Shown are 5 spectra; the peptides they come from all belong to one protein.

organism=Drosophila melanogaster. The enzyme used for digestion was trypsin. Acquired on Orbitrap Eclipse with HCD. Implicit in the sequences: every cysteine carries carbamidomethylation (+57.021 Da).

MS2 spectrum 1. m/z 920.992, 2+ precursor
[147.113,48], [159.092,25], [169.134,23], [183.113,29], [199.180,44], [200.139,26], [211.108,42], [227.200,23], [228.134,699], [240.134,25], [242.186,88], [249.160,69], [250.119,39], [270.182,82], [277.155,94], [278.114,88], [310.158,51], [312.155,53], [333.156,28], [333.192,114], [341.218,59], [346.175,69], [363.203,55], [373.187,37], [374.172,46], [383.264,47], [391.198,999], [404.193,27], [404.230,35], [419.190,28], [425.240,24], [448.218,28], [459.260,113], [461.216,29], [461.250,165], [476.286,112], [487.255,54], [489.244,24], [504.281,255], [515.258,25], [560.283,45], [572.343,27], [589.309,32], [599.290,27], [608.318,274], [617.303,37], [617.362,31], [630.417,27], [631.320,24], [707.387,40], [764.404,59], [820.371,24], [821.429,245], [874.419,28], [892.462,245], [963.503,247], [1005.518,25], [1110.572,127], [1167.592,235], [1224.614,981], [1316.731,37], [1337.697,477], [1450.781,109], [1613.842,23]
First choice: INYLIGGFAAGGVFGAWK
How sure: high
Other possibilities: n/a
Fragment ions:
| m/z | ion |
|---|---|
| 391.198 | b3 |
| 1224.614 | y13 |
| 228.134 | b2 |
| 1337.697 | y14 |
| 608.318 | y5 |
| 504.281 | b4 |
| 963.503 | y10 |
| 892.462 | y9 |
| 821.429 | y8 |
| 1167.592 | y12 |
| 461.250 | y4 |
| 1110.572 | y11 |
| 333.192 | y2 |
| 476.286 | a4 |
| 1450.781 | y15 |
| 277.155 | internal YL |
| 278.114 | internal NY |
| 249.160 | internal YL-CO |
| 764.404 | y7 |
| 341.218 | internal LIGG |
| 363.203 | a3 |
| 487.255 | b4-NH3 |
| 147.113 | y1 |
| 374.172 | b3-NH3 |
| 211.108 | b2-NH3 |
| 707.387 | y6 |
| 250.119 | internal NY-CO |
| 373.187 | b3-H2O |
| 404.230 | y3 |
| 617.362 | b5 |
| 333.156 | internal GGFA |
| 200.139 | a2 |
| 159.092 | Imm-W |
| 1613.842 | y16 |

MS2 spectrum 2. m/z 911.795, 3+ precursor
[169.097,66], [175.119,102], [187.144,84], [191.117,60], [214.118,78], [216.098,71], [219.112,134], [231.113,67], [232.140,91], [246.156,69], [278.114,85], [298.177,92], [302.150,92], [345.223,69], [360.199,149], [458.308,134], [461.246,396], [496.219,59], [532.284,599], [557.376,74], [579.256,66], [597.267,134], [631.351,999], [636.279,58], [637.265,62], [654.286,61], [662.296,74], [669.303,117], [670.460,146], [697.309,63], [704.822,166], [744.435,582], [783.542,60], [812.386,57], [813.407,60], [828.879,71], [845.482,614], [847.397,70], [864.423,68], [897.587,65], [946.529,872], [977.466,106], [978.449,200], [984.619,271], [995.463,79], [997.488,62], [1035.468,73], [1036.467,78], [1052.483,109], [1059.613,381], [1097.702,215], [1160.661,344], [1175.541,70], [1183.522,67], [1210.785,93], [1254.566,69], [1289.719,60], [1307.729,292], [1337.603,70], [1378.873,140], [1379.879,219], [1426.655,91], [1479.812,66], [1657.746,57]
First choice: FAYNTGPLMGMATAFTLTTLVATNAR
How sure: high
Other possibilities: n/a
Fragment ions:
| m/z | ion |
|---|---|
| 631.351 | y6 |
| 946.529 | y9 |
| 845.482 | y8 |
| 532.284 | y5 |
| 744.435 | y7 |
| 461.246 | y4 |
| 1059.613 | y10 |
| 1160.661 | y11 |
| 1307.729 | y12 |
| 360.199 | y3 |
| 597.267 | b5 |
| 219.112 | b2 |
| 1052.483 | b10 |
| 175.119 | y1 |
| 302.150 | internal LMG |
| 1426.655 | b14 |
| 278.114 | internal YN |
| 995.463 | b9 |
| 1036.467 | b10-NH3 M+1 |
| 1035.468 | b10-NH3 |
| 216.098 | internal NT |
| 847.397 | b8-NH3 |
| 1337.603 | b13-H2O |
| 246.156 | y2 |
| 1254.566 | b12 |
| 864.423 | b8 |
| 1183.522 | b11 |
| 579.256 | b5-H2O |
| 1479.812 | y14 |
| 637.265 | b6-NH3 |
| 654.286 | b6 |
| 191.117 | a2 |
| 1289.719 | y12-H2O |
| 496.219 | b4 |
| 636.279 | b6-H2O |
| 1657.746 | b16-NH3 |
Probable second peptide in the scan: AAAVTAM[Oxidation]AQFGASCPALLSNILVLLGR [z=3] - b3 214.118, y2 232.140, y3 345.223, y4 458.308, y5 557.376, y6 670.460, y7 783.542, y8 897.587, y9 984.619, y10 1097.702, y11 1210.785, y13 1378.873

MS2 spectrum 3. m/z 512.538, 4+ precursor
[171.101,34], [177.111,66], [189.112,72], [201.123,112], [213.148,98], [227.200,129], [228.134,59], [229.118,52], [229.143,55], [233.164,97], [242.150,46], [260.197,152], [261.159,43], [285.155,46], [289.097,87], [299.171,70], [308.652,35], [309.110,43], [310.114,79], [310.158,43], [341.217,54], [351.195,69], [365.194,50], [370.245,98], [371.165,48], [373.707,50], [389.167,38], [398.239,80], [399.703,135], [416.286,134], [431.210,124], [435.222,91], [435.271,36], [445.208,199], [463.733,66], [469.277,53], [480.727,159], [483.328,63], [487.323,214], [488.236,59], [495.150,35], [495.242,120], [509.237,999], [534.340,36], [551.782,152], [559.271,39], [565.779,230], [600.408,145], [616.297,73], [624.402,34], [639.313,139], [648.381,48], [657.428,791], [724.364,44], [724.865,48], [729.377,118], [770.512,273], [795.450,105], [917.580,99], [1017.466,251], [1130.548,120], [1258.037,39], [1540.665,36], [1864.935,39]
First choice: HNHVAGLCAGLFLGIAGVIK
How sure: high
Other possibilities: n/a
Fragment ions:
| m/z | ion |
|---|---|
| 509.237 | b10^2 |
| 657.428 | y7 |
| 770.512 | y8 |
| 1017.466 | b10 |
| 565.779 | b11^2 |
| 487.323 | y5 |
| 445.208 | b8^2 |
| 480.727 | b9^2 |
| 260.197 | y2 |
| 600.408 | y6 |
| 639.313 | b12^2 |
| 416.286 | y4 |
| 1130.548 | b11 |
| 729.377 | b7 |
| 917.580 | y9 |
| 233.164 | internal LF-CO |
| 289.097 | internal CAG |
| 616.297 | b6 |
| 299.171 | internal GIAG |
| 228.134 | internal VAG |
| 488.236 | b4 |
| 341.217 | internal VAGL |
| 365.194 | b7^2 |
| 724.865 | b14^2 M+1 |
| 242.150 | internal AGL |
| 724.364 | b14^2 |
| 261.159 | internal LF |
| 559.271 | b5 |
| 389.167 | b3 |
| 308.652 | b6^2 |

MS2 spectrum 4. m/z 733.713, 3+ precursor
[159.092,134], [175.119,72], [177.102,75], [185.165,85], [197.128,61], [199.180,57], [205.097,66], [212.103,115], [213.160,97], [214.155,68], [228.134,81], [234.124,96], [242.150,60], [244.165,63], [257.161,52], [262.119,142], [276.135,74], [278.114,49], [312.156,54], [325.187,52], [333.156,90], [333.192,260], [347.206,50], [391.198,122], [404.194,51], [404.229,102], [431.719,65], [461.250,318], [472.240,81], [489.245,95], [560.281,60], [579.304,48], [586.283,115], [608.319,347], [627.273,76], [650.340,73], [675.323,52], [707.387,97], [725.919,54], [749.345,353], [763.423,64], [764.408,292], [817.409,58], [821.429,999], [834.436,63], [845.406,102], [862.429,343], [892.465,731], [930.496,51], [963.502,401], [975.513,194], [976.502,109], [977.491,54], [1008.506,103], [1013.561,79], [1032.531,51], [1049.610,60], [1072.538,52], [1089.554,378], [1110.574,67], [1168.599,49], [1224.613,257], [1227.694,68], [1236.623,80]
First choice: DDKINYLIGGFAAGGVFGAWK
How sure: high
Other possibilities: n/a
Fragment ions:
| m/z | ion |
|---|---|
| 821.429 | y8 |
| 892.465 | y9 |
| 963.502 | y10 |
| 1089.554 | b10 |
| 749.345 | b6 |
| 608.319 | y5 |
| 862.429 | b7 |
| 461.250 | y4 |
| 764.408 | y7 |
| 333.192 | y2 |
| 1224.613 | y13 |
| 975.513 | b8 |
| 262.119 | internal GGF |
| 159.092 | Imm-W |
| 391.198 | internal INY |
| 586.283 | b5 |
| 404.229 | y3 |
| 845.406 | b7-NH3 |
| 707.387 | y6 |
| 333.156 | internal GGFA |
| 228.134 | internal IN |
| 472.240 | b4 |
| 1236.623 | b11 |
| 177.102 | internal GF-CO |
| 276.135 | internal GFA |
| 1110.574 | y11 |
| 205.097 | internal GF |
| 431.719 | b7^2 |
| 834.436 | a7 |
| 1072.538 | b10-NH3 |
| 1032.531 | b9 |
| 278.114 | internal NY |

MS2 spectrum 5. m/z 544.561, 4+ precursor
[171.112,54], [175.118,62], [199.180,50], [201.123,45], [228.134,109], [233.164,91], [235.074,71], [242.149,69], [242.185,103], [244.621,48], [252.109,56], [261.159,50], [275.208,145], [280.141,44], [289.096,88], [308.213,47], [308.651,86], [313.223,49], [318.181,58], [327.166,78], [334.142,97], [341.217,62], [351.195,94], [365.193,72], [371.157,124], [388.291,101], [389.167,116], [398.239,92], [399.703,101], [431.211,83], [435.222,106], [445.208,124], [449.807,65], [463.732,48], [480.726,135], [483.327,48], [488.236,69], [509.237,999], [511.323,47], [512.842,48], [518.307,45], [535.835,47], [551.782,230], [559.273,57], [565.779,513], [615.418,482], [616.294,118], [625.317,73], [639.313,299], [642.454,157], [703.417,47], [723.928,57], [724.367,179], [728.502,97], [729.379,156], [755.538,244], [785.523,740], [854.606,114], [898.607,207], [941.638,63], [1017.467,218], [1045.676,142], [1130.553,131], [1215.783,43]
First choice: HNHVAGLCAGLFLGIAGVIKK
How sure: high
Other possibilities: n/a
Fragment ions:
| m/z | ion |
|---|---|
| 509.237 | b10^2 |
| 785.523 | y8 |
| 565.779 | b11^2 |
| 615.418 | y6 |
| 639.313 | b12^2 |
| 1017.467 | b10 |
| 898.607 | y9 |
| 724.367 | b14^2 |
| 729.379 | b7 |
| 275.208 | y2 |
| 1045.676 | y10 |
| 480.726 | b9^2 |
| 1130.553 | b11 |
| 371.157 | b3-H2O |
| 445.208 | b8^2 |
| 616.294 | b6 |
| 389.167 | b3 |
| 228.134 | internal VAG |
| 242.185 | internal IK |
| 388.291 | y3 |
| 728.502 | y7 |
| 233.164 | internal LF-CO |
| 289.096 | internal CAG |
| 308.651 | b6^2 |
| 365.193 | b7^2 |
| 242.149 | internal AGL |
| 488.236 | b4 |
| 449.807 | y9^2 |
| 341.217 | internal VAGL |
| 318.181 | internal GLF |
| 559.273 | b5 |
| 723.928 | y14^2 |
| 252.109 | b2 |
| 171.112 | internal VA |
| 261.159 | internal LF |
| 244.621 | b4^2 |
| 308.213 | y6^2 |
| 280.141 | b5^2 |
| 1215.783 | y12 |

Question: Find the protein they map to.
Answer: NADH dehydrogenase [ubiquinone] 1 alpha subcomplex subunit 11 (ND-B14.7, Q7JYH3).

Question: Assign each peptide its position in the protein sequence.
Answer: FAYNTGPLMGMATAFTLTTLVATNAR (56-81), DDKINYLIGGFAAGGVFGAWK (84-104), INYLIGGFAAGGVFGAWK (87-104), HNHVAGLCAGLFLGIAGVIK (105-124), HNHVAGLCAGLFLGIAGVIKK (105-125).

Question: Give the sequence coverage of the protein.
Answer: 68 of its 170 residues (40%).